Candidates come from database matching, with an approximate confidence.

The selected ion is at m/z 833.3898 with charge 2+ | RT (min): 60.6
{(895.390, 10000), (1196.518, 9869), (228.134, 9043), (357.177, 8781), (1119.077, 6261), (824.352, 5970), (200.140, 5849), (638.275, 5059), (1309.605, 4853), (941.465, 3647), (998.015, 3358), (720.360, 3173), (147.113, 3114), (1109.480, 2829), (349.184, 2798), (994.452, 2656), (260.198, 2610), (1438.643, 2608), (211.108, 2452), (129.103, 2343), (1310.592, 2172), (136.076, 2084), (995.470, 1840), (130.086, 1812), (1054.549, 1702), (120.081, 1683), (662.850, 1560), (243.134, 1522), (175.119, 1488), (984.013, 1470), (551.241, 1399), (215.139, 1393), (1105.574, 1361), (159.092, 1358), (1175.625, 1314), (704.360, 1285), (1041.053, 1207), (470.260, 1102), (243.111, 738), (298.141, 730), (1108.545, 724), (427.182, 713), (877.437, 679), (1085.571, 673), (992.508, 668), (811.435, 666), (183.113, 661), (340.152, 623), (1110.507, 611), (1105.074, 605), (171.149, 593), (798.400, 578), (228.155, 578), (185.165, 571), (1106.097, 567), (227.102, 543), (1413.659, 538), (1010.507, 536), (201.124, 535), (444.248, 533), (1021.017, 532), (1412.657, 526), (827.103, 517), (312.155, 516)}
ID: NLEISDVAWSSDSSR (very strong)
Modifications: none | Calculated mass: 1664.7642 Da | Precursor mass error: +0.5 ppm | Matched intensity: 59% | Bond coverage: 11 of 14 | Protein's organism: Homo sapiens | Observed mass: 1664.765 Da
Assignments: y1 at 175.119; y3 at 349.184; y5 at 551.241; y6 at 638.275; y7 at 824.352; y8 at 895.390; y9 at 994.452; y10 at 1109.480; y11 at 1196.518; y12 at 1309.605; y13 at 1438.643; b2 at 228.134; b3 at 357.177; b4 at 470.260; b2-NH3 at 211.108; b3-NH3 at 340.152; a2 at 200.140; internal IS-H2O at 183.113; internal IS at 201.124; internal LE-CO at 215.139; internal LE at 243.134; immonium W at 159.092

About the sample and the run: The sample comes from Homo sapiens. Precursors were fragmented using HCD.